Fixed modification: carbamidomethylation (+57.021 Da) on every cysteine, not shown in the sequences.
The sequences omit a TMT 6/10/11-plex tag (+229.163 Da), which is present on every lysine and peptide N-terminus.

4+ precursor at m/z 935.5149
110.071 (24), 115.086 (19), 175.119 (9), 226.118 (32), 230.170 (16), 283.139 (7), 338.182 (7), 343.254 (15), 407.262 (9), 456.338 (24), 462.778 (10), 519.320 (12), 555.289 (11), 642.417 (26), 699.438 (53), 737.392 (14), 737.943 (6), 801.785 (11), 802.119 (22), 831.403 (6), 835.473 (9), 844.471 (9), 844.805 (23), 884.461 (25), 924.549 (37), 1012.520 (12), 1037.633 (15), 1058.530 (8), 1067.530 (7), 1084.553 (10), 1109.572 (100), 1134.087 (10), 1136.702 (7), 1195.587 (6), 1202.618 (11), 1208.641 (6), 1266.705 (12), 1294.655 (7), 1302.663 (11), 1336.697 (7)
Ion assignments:
175.119,y1
338.182,y2
737.392,y6
884.461,y7
1012.520,y8
1109.572,y9
555.289,y9^2
1208.641,y10
1336.697,y11
343.254,b1
456.338,b2
642.417,b3
699.438,b4
924.549,b6
1037.633,b7
1136.702,b8
801.785,b17^3
844.471,b18^3
226.118,PQ internal
283.139,GPQ internal
110.071,imm(H)
230.170,whole tag
802.119,b17^3 iso1
844.805,b18^3 iso1
Top candidate: ILWGPQLVTVHVKDENDQVPQFSQAIYR
How sure: 99%
PTMs: only the fixed ones; Precursor error: +0.2 ppm; Protein: Cadherin-16 (Cdh16, O88338); Location: 107-134; Observed mass: 3738.030 Da; Order not shown by the fragments: P5-Q6, T9-D17, S23-I26

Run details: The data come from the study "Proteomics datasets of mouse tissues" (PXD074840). The sample was obtained from Mus musculus. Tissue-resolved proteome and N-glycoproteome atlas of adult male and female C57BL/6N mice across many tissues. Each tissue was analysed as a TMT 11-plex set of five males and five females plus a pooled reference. Conditions of this sample: strain: C57BL/6N; sex: male and female mixed in TMT set. Proteins were cut into peptides with trypsin. Fragmentation by HCD; spectra measured on Orbitrap Exploris 240.